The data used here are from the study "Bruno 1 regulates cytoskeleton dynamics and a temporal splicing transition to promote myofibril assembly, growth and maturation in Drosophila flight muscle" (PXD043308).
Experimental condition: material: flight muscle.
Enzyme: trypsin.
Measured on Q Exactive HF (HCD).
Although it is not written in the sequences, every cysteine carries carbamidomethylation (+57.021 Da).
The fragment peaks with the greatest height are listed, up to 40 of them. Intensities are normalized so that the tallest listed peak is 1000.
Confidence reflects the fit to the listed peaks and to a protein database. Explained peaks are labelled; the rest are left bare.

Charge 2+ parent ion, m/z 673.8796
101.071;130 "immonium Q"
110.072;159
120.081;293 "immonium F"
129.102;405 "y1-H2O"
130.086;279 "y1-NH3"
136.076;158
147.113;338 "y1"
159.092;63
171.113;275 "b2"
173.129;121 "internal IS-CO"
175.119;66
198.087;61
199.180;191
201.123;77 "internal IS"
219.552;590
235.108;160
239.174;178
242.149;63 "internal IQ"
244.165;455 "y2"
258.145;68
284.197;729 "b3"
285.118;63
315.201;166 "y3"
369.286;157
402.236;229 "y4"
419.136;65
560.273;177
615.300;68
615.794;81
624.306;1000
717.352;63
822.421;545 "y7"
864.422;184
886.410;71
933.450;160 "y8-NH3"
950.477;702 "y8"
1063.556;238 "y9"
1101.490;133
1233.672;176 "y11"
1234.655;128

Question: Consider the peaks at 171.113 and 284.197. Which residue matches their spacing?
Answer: That is a gap of 113.084, so it matches leucine or isoleucine (L/I) (residue mass 113.084).

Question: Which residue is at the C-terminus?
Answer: Lysine, i.e. K.

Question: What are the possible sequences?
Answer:
1) IGLIQFCISAPK: 99%

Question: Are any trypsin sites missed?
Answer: Zero missed sites.

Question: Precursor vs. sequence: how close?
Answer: Theory gives m/z 673.8787; the error is then +1.4 ppm.

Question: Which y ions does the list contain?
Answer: y1, y2, y3, y4, y7, y8, y9 and y11.

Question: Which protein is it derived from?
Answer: T-complex protein 1 subunit delta (CCT4, Q9VK69), residues 240 to 251.